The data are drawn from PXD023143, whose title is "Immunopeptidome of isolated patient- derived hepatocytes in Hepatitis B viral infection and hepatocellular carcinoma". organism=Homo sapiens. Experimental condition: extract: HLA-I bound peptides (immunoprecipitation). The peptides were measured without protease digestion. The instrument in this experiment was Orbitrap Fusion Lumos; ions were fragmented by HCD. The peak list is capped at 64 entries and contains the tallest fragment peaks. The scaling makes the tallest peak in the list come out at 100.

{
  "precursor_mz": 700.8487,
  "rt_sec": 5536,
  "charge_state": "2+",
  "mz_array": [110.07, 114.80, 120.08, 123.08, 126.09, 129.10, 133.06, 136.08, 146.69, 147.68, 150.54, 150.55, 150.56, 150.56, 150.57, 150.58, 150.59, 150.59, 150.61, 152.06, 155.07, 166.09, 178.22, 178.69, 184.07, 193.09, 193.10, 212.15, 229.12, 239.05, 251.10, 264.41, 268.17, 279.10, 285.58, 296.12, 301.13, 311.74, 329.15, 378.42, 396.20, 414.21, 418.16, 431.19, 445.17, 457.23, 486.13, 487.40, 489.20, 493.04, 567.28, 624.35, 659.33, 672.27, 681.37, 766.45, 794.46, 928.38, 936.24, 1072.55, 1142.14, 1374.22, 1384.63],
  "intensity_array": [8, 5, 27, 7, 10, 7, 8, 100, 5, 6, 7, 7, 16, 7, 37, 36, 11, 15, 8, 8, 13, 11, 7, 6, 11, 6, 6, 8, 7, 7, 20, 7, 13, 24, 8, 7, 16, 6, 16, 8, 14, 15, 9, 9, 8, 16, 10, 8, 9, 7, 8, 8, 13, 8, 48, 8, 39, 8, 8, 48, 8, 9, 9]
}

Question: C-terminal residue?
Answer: Phenylalanine (F)

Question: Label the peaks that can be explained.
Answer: 136.08 -> immonium Y | 681.37 -> b6 | 1072.55 -> b9 | 794.46 -> b7 | 120.08 -> immonium F | 279.10 -> internal YD | 251.10 -> internal YD-CO | 329.15 -> y2 | 301.13 -> b2 | 414.21 -> b3 | 396.20 -> b3-H2O | 268.17 -> internal PIG | 166.09 -> y1 | 110.07 -> immonium H | 624.35 -> b5

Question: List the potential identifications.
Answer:
- HYLPIGIYDYF [confident]